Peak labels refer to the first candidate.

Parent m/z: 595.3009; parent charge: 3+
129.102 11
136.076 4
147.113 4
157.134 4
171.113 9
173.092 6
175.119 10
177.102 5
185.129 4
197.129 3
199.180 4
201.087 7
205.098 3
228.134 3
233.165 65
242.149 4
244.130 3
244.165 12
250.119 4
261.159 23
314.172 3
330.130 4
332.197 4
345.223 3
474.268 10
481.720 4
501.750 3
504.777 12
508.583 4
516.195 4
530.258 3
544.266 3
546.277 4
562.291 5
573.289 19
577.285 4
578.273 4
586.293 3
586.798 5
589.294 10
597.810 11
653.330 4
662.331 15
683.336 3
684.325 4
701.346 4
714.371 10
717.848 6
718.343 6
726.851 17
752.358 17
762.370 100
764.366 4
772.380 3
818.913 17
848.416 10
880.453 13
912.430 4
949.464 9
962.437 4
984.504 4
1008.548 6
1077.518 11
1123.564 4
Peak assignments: y(1) +R (175.12), y(3) +VA (345.22), y(4) +E (474.27), y(5) +D (589.29), y(6) +Y (752.36), y(7) +K (880.45), y(8) +K (1008.55), y(8)²⁺ (504.78), y(9) +D (1123.56), y(9)²⁺ (562.29), y(10)²⁺ +A (597.81), y(11)²⁺ +E (662.33), y(12)²⁺ +E (726.85), y(13)²⁺ +A (762.37), y(13)³⁺ (508.58), y(14)²⁺ +L (818.91), y(14)³⁺ (546.28), b(2) +FL (261.16), b(3) +A (332.20), y(11)-H2O²⁺ (653.33), y(12)-H2O²⁺ (717.85), y(12)-NH3²⁺ (718.34), a(2) (233.17), internal-LA-CO (157.13), internal-VA (171.11), internal-AE-CO (173.09), internal-LA (185.13), internal-AE (201.09), internal-DK (244.13), internal-LAE (314.17), internal-AEE (330.13), immonium Y (136.08)
Ranking:
1. FLAEEADKKYDEVAR	almost certain
Mods: none; Calculated mass: 1782.8788 Da; Matched intensity: 70%; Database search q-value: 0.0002; Species: Psylliodes chrysocephalus; Observed mass: 1782.881 Da

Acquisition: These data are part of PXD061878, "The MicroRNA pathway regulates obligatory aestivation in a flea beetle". Species: Psylliodes chrysocephalus. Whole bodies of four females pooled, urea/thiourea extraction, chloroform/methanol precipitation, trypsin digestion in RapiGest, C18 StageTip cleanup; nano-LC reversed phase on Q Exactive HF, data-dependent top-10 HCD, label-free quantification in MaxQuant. Sample conditions: material: whole body, adult females (pool of 4). Enzyme: trypsin. MS2 fragmentation method: HCD.